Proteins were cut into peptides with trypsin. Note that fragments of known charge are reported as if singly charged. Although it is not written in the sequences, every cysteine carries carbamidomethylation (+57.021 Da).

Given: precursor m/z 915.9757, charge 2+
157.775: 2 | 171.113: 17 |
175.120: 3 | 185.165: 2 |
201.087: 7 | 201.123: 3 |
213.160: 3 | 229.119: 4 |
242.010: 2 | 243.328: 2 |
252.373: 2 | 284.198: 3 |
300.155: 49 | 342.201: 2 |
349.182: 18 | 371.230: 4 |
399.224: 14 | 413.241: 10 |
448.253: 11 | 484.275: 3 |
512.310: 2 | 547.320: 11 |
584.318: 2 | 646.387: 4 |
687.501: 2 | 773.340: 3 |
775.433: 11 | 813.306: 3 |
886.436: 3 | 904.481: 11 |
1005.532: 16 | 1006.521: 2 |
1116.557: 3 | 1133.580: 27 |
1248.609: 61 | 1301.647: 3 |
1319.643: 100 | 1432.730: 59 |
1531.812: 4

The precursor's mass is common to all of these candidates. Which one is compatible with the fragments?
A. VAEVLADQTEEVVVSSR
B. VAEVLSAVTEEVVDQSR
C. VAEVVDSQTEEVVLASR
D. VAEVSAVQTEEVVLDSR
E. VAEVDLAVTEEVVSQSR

(A)
Matching the b and y ions to the spectrum gives 17 for A, 8 for B, 6 for C, 6 for D and 7 for E.

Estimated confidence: 99%
Ions assigned: 171.11 b2 | 175.12 y1 | 185.17 internal VL-CO | 201.09 internal AE | 201.12 internal EV-CO | 213.16 internal VL | 229.12 internal EV | 284.20 internal VLA | 300.16 b3 | 342.20 internal EVL | 349.18 y3 | 371.23 a4 | 399.22 b4 | 413.24 internal AEVL | 448.25 y4 | 512.31 b5 | 547.32 y5 | 646.39 y6 | 775.43 y7 | 904.48 y8 | 1005.53 y9 | 1116.56 y10-NH3 | 1133.58 y10 | 1248.61 y11 | 1301.65 y12-H2O | 1319.64 y12 | 1432.73 y13 | 1531.81 y14